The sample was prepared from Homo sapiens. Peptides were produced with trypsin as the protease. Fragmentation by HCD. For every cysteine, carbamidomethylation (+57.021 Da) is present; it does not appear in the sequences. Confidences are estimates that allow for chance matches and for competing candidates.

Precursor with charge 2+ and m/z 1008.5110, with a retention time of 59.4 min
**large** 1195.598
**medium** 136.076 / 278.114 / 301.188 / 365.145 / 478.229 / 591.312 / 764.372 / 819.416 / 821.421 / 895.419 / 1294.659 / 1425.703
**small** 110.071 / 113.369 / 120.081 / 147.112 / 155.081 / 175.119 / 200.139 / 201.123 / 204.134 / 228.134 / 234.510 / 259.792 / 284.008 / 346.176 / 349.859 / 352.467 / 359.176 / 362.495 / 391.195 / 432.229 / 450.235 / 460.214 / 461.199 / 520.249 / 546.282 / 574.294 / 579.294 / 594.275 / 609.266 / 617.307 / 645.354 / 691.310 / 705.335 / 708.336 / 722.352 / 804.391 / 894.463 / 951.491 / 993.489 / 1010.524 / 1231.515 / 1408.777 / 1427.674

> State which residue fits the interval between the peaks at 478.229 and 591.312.
The distance between the peaks is 113.083, which fits the residue mass of leucine or isoleucine (L/I), 113.084.

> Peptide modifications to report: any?
No modification to report.

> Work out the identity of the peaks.
120.081 immonium F | 136.076 immonium Y | 147.112 y1 | 155.081 internal GP | 200.139 internal NI-CO | 201.123 b2 | 204.134 y2 | 228.134 internal NI | 278.114 internal YN | 301.188 y3 | 346.176 b3-H2O | 359.176 internal NIM | 365.145 internal SYN | 391.195 internal YNI | 432.229 y4 | 450.235 a4 | 460.214 b4-H2O | 461.199 b4-NH3 | 478.229 b4 | 579.294 y5 | 591.312 b5 | 594.275 internal PFAFM | 617.307 internal PFGPFA | 722.352 b6 | 804.391 b7-NH3 | 821.421 b7 | 1195.598 y11 | 1294.659 y12 | 1425.703 y13

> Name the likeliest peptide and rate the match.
{"LSYNIMVPFGPFAFMPGK": "99%"}

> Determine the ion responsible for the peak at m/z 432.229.
m/z 432.229 is identified as y4, representing the last 4 residues (MPGK), charge 1+.

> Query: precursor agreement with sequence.
Theoretical m/z 1008.5097; mass error +1.3 ppm.